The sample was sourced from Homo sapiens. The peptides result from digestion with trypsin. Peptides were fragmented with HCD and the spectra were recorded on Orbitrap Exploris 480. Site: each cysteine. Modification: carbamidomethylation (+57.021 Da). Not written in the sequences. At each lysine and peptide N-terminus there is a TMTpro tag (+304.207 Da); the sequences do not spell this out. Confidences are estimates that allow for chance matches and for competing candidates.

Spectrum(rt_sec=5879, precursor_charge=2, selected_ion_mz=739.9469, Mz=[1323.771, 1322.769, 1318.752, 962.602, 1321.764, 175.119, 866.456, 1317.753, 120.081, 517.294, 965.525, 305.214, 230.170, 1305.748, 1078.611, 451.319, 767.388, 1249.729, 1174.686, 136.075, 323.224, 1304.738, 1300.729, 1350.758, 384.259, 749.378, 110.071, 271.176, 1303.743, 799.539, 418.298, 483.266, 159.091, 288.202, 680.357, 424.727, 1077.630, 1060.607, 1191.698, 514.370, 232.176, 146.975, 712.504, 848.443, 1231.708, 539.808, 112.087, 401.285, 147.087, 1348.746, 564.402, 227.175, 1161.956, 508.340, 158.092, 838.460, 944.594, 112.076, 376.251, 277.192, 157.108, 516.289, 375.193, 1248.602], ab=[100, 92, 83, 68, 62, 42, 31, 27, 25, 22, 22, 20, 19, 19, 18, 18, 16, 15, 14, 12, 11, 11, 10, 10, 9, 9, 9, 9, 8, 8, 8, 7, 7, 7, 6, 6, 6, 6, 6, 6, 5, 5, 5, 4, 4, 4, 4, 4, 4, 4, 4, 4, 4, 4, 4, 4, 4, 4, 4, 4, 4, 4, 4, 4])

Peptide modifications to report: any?
The answer is no.

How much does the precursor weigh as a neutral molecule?
Take the m/z, subtract 1.00728, multiply what remains by 2, and you get 1477.879 Da.

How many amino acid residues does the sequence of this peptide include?
10 residues in total.

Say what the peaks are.
imm(R-NH3) at 112.087, imm(Y) at 136.075, y1-H2O at 157.108, y1-NH3 at 158.092, y1 at 175.119, y2-NH3 at 271.176, y2 at 288.202, tag ion at 305.214, y3-NH3 at 384.259, y3 at 401.285, y4 at 514.370, b2 at 517.294, b3 at 680.357, y6 at 712.504, b4-H2O at 749.378, b4 at 767.388, y7 at 799.539, a5 at 838.460, b5-H2O at 848.443, b5 at 866.456, y8-H2O at 944.594, y8 at 962.602, b6 at 965.525, b7-H2O at 1060.607, y9 at 1077.630, b7 at 1078.611, b8 at 1191.698

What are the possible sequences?
PDYSVVLLLR
Posterior probability: 99%
Alternative assignments: nothing close

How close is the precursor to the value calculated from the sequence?
The expected m/z is 739.9487, making the error -2.5 ppm.

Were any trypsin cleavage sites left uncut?
Missed sites: 0.

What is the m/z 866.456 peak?
Ion b5 is the peak at m/z 866.456: the first 5 residues (PDYSV), charge 1+.